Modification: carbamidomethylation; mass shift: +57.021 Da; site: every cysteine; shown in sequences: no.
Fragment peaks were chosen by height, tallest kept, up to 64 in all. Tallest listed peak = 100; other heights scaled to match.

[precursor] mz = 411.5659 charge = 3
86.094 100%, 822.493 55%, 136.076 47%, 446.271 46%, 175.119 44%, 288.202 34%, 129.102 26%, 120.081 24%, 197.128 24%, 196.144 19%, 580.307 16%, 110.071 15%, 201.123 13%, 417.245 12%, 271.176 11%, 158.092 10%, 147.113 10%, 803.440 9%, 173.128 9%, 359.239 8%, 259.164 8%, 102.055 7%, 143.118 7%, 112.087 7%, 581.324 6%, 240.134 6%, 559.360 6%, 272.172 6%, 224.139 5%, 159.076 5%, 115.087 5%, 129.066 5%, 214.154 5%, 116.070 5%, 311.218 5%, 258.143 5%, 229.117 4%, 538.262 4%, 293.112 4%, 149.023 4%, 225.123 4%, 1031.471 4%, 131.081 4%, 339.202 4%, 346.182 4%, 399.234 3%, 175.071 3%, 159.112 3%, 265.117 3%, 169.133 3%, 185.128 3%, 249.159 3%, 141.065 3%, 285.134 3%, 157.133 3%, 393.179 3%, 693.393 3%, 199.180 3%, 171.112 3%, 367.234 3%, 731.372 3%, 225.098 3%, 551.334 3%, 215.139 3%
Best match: EKVESTISAIR
Confidence: 99%
Modifications: none
Calculated monoisotopic mass: 1231.6772 Da
Matched intensity: 40%
Cleavages seen: 6 of 10
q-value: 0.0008
Neutral mass: 1231.676 Da
Identified fragments: imm L/I (86.094); a1 (102.055); imm R-NH3 (112.087); y1-NH3 (158.092); y1 (175.119); b2-H2O (240.134); b2 (258.143); y2-NH3 (271.176); y2 (288.202); b3-H2O (339.202); y3 (359.239); y4 (446.271); y5 (559.360)

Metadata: Origin (species): Schistosoma mansoni. The sample: material: male head; time: adult, 45 days after mouse infection; sex: male. Enzymatic digestion was performed using trypsin.